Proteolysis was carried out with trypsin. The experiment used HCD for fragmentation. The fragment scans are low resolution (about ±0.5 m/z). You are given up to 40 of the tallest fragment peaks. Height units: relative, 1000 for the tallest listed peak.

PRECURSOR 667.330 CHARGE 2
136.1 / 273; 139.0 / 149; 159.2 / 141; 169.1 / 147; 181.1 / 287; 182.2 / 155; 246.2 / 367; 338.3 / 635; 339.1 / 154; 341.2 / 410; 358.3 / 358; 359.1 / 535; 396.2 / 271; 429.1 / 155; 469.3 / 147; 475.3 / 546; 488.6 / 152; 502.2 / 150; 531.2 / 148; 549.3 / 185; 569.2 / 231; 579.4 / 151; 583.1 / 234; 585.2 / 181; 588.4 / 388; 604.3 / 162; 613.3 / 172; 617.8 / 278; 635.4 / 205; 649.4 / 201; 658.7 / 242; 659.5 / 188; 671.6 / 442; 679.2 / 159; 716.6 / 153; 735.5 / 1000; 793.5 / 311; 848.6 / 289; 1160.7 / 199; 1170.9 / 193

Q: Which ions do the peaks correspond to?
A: y2 +AR 246.2; y4 +ND 475.3; y5 +I 588.4; y6 +M[+15.9949] 735.5; y7 +I 848.6; b4 358.3; b2-H2O 169.1; b4-NH3 341.2; b5-NH3 469.3; a2 159.2; prec-H2O^2+ 658.7

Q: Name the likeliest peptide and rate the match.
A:
#1 VSGNQIM[+15.9949]INDAR	99%

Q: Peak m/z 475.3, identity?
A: For m/z 475.3, the assignment is y4: the last 4 residues (NDAR), charge 1+.

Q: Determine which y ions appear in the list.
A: y2, y4, y5, y6 and y7.